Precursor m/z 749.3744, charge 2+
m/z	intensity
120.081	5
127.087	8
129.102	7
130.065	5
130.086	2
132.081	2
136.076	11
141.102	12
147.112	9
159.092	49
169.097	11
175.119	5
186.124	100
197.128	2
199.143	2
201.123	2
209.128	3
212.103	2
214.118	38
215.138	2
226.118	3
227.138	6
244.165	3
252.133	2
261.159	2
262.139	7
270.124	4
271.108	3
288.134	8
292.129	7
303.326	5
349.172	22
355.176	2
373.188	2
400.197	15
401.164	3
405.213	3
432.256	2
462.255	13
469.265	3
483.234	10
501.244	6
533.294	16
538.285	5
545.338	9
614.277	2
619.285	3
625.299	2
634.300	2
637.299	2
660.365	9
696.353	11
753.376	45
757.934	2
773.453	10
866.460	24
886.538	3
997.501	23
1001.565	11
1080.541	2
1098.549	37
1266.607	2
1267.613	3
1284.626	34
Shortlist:
#1 NVWTMLGYALSDK: confident, 99%
Modified residues: none
Calculated mass: 1496.7334 Da
Mass error: +0.6 ppm
Explained intensity: 77%
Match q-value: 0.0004
Stretches of unproven order: N1-V2
Assignments:
129.102	y1-H2O
130.086	y1-NH3
136.076	imm(Y)
147.112	y1
159.092	imm(W)
186.124	a2
201.123	int LS
214.118	b2
262.139	y2
270.124	int WT-H2O
288.134	int WT
292.129	int GYA
349.172	y3
400.197	b3
405.213	int LGYA
462.255	y4
483.234	b4-H2O
501.244	b4
533.294	y5
614.277	b5-H2O
634.300	y11-NH3^2+
696.353	y6
753.376	y7
866.460	y8
997.501	y9
1080.541	y10-H2O
1098.549	y10
1266.607	y11-H2O
1267.613	y11-H2O M+1
1284.626	y11

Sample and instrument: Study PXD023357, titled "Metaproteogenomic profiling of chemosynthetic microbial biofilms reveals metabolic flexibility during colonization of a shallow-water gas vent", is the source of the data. Recorded for this sample: organism: microbial mat metagenome (Epsilon- and Gammaproteobacteria); material: filamentous microbial biofilm; setting: shallow-water marine gas vent, about 3 m depth; extract: total protein, Laemmli buffer and urea, in-gel trypsin digest; method: label-free nanoLC-MS/MS, C18, Q Exactive HF, data-dependent acquisition. Protein digestion was performed with trypsin.